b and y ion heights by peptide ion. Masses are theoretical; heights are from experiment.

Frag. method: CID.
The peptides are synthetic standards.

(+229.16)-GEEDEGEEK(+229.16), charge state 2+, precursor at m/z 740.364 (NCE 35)
287.192 3 b1
376.276 30 y1
416.234 12 b2
468.230 2 y6(2+)
505.318 32 y2
545.277 17 b3
597.272 2 y8(2+)
634.361 7 y3
660.304 100 b4
691.382 44 y4
789.346 26 b5
820.425 66 y5
846.368 7 b6
935.452 21 y6
975.410 28 b7
1064.495 12 y7
1104.453 27 b8
1193.537 2 y8

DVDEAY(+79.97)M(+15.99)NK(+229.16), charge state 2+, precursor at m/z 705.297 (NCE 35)
330.130 16 b3
376.276 66 y1
440.695 9 y4(2+)
459.172 23 b4
476.214 23 y5(2+)
490.319 45 y2
530.209 24 b5
540.735 40 y6(2+)
598.249 100 y7(2+)
637.354 48 y3
647.783 48 y8(2+)
773.239 23 b6
880.384 89 y4
920.274 19 b7
951.421 57 y5
1034.317 19 b8
1080.463 7 y6
1195.490 3 y7
1294.559 2 y8

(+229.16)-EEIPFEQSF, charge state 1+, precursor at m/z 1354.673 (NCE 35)
488.255 61 b2
601.339 100 b3
698.392 6 b4
754.341 32 y6
845.461 21 b5
867.425 8 y7
974.503 63 b6
1102.562 58 b7
1189.594 38 b8

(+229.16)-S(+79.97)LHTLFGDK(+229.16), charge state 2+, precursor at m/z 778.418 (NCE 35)
374.683 4 b4(2+)
376.276 100 y1
397.169 9 b1
455.266 9 y6(2+)
491.303 6 y2
510.253 2 b2
523.795 1 y7(2+)
533.270 1 b7(2+)
548.324 26 y3
580.337 6 y8(2+)
590.784 8 b8(2+)
647.312 14 b3
695.393 41 y4
748.359 10 b4
808.477 26 y5
861.443 3 b5
909.524 17 y6
1008.512 17 b6
1046.583 28 y7
1065.533 4 b7
1159.667 21 y8
1180.560 55 b8

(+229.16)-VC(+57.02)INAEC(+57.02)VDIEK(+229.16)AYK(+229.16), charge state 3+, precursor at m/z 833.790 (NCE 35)
329.239 6 b1
376.276 10 y1
484.321 16 y4(2+)
489.269 9 b2
539.339 14 y2
548.842 6 y5(2+)
602.353 5 b3
605.384 100 y6(2+)
610.376 15 y3
662.897 10 y7(2+)
712.432 4 y8(2+)
716.396 10 b4
787.433 9 b5
792.447 18 y9(2+)
856.968 6 y10(2+)
892.487 6 y11(2+)
916.476 13 b6
945.497 15 b12(2+)
949.508 18 y12(2+)
967.634 12 y4
981.015 23 b13(2+)
1006.050 7 y13(2+)
1062.547 18 b14(2+)
1076.507 5 b7
1086.066 41 y14(2+)
1096.677 7 y5
1175.575 4 b8
1209.761 5 y6
1290.602 36 b9
1324.788 4 y7
1403.686 3 b10
1532.729 5 b11
1583.887 1 y9

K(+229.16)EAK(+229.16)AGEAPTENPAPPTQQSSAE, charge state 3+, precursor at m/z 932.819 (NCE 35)
458.305 2 b4(2+)
487.308 3 b2
493.824 2 b5(2+)
521.220 2 y5
522.334 1 b6(2+)
586.856 7 b7(2+)
622.374 21 b8(2+)
649.279 1 y6
670.901 5 b9(2+)
721.424 4 b10(2+)
750.326 2 y7
785.946 55 b11(2+)
842.967 81 b12(2+)
847.379 8 y8
891.494 25 b13(2+)
915.603 8 b4
944.432 100 y9
975.538 5 b15(2+)
986.640 1 b5
1015.469 2 y10
1074.589 6 b17(2+)
1112.522 16 y11
1138.618 15 b18(2+)
1155.574 2 y21(2+)
1172.704 2 b7
1226.565 8 y12
1243.741 4 b8
1246.163 1 b20(2+)
1553.708 2 y15
1624.745 2 y16